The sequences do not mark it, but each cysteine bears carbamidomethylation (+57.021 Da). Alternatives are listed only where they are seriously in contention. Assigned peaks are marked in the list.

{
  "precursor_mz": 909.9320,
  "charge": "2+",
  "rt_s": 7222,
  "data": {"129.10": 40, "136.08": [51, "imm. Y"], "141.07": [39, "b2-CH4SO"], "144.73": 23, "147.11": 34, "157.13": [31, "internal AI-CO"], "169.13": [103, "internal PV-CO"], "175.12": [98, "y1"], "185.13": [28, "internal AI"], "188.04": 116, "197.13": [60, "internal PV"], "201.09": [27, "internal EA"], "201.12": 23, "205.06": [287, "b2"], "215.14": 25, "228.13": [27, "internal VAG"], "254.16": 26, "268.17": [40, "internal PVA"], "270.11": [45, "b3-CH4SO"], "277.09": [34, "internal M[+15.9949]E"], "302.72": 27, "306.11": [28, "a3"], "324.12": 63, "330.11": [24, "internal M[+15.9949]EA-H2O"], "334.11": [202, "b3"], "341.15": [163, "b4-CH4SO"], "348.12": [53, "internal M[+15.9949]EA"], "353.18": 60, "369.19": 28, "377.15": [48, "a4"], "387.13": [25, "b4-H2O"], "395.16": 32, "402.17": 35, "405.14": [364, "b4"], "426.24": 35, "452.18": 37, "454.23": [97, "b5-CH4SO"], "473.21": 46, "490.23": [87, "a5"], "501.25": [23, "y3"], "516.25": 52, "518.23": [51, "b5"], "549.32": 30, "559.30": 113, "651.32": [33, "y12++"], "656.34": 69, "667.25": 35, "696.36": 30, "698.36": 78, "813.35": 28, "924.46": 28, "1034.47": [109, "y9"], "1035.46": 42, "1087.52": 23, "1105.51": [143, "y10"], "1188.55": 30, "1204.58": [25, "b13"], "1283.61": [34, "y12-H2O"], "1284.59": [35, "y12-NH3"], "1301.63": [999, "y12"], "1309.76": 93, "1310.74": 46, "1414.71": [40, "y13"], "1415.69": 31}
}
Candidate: GM[+15.9949]EAIPVAGGAFSNYYR
Estimated confidence: confident, 99%
Elemental formula: C81H119N21O25S
Precursor mass error: +4.8 ppm
Cleavages seen: 9 of 16
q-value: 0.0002
From protein: Mitochondrial import inner membrane translocase subunit TIM14 (dnj-21, P91454)
Protein positions: 32-48
Protein's organism: Caenorhabditis elegans

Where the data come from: Species listed for the study: Caenorhabditis elegans and Homo sapiens. The enzyme used for digestion was trypsin. Data were collected with HCD fragmentation on Q Exactive HF.